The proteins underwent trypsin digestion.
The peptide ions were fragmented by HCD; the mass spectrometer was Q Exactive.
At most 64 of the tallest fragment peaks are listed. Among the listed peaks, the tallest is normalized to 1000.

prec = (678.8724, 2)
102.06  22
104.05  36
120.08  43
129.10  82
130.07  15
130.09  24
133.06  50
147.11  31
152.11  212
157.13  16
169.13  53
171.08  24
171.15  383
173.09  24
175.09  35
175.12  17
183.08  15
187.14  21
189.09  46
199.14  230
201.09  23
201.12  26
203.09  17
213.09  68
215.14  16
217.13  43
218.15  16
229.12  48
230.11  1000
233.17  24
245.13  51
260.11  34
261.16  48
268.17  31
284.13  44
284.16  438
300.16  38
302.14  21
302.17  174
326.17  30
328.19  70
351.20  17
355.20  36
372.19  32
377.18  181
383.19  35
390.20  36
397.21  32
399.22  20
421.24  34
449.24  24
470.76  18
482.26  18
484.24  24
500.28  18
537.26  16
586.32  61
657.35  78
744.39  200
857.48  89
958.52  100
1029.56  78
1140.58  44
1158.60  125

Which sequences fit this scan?
VVEATLSAK[Crotonyl]ENK (confident)

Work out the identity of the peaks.
Imm-E = 102.06, y1-H2O+ = 129.10, y1-NH3+ = 130.09, y1+ = 147.11, a2+ = 171.15, b2+ = 199.14, y2+ = 261.16, internal-EAT-H2O = 284.13, internal-TLS-H2O = 284.16, internal-VEA = 300.16, internal-EAT = 302.14, internal-TLS = 302.17, b3+ = 328.19, internal-SAK[Crotonyl] = 355.20, y3-H2O+ = 372.19, y3+ = 390.20, internal-AK[Crotonyl]E = 397.21, b4+ = 399.22, y8-H2O++ = 470.76, b5-H2O+ = 482.26, internal-SAK[Crotonyl]E = 484.24, y4+ = 586.32, y5+ = 657.35, y6+ = 744.39, y7+ = 857.48, y8+ = 958.52, y9+ = 1029.56, y10-H2O+ = 1140.58, y10+ = 1158.60

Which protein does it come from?
Dihydropteroate synthase (folP, P0AC13), residues 268 to 279.

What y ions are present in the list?
y1, y2, y3, y4, y5, y6, y7, y8, y9 and y10.

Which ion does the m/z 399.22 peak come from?
mz=399.22; ion=b4+; description=the first 4 residues (VVEA), charge 1+